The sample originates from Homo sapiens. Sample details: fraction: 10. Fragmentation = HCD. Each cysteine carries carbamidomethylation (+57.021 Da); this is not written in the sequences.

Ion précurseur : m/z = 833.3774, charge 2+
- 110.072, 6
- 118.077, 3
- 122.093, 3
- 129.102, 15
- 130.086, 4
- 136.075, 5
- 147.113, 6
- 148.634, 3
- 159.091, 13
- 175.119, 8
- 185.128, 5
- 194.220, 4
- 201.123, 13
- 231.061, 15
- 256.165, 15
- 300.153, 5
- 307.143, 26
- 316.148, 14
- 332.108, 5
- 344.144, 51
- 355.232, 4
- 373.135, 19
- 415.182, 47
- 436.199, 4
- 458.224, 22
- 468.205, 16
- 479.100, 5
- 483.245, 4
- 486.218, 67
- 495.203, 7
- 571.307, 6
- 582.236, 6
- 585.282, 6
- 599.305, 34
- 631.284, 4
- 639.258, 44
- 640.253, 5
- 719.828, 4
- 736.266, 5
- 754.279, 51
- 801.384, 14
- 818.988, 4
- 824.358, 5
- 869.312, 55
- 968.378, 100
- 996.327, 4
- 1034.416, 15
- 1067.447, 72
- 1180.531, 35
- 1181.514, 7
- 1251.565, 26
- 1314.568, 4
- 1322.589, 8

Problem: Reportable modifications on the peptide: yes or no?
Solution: Yes, list deamidation on N10.

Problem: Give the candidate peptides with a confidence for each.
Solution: DDIAALVVDN[+0.9840]GSGMCK
Posterior probability: 99%

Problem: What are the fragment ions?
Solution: 129.10 [y1-H2O], 130.09 [y1-NH3], 147.11 [y1], 185.13 [internal IA], 231.06 [b2], 256.17 [internal IAA], 300.15 [internal DIA], 307.14 [y2], 316.15 [a3], 344.14 [b3], 355.23 [internal AALV], 415.18 [b4], 458.22 [a5], 468.21 [b5-H2O], 486.22 [b5], 495.20 [y4], 571.31 [a6], 582.24 [y5], 599.31 [b6], 639.26 [y6], 736.27 [y7-H2O], 754.28 [y7], 869.31 [y8], 968.38 [y9], 1067.45 [y10], 1180.53 [y11], 1251.57 [y12]

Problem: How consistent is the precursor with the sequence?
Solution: Calculated m/z 833.3766 implies an error of +1.0 ppm.